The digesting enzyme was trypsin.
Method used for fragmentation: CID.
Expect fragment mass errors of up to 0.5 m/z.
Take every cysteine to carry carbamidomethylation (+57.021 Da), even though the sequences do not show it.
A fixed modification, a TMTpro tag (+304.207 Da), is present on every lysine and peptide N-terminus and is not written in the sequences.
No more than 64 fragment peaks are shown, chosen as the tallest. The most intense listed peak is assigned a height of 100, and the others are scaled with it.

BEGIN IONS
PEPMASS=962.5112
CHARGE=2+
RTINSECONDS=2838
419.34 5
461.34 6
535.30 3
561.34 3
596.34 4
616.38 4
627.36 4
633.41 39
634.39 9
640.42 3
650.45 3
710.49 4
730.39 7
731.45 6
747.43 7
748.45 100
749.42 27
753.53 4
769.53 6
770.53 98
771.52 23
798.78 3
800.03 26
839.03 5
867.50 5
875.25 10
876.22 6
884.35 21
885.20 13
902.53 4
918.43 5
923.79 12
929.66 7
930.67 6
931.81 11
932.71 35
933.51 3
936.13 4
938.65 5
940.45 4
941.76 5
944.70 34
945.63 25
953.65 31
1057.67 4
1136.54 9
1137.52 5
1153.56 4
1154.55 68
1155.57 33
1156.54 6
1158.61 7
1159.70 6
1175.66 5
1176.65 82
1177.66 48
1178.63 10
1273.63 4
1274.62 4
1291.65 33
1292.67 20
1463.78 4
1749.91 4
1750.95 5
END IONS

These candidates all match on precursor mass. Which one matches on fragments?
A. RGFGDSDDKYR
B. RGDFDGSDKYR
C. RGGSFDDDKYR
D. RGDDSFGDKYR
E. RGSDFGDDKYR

It's D: RGDDSFGDKYR.

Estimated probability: 99%
Fragment ions: [(461.34, "b1+"), (616.38, "b3-NH3+"), (633.41, "b3+"), (634.39, "b3+ isotope"), (730.39, "b4-H2O+"), (748.45, "b4+"), (749.42, "b4+ isotope"), (753.53, "y3-NH3+"), (770.53, "y3+"), (771.52, "y3+ isotope"), (867.50, "y4-H2O+"), (953.65, "p-H2O++"), (1136.54, "b8-H2O+"), (1154.55, "b8+"), (1155.57, "b8+ isotope"), (1158.61, "y7-H2O+"), (1176.65, "y7+"), (1177.66, "y7+ isotope"), (1273.63, "y8-H2O+"), (1274.62, "y8-NH3+"), (1291.65, "y8+"), (1292.67, "y8+ isotope"), (1463.78, "y10+"), (1749.91, "b10+"), (1750.95, "b10+ isotope")]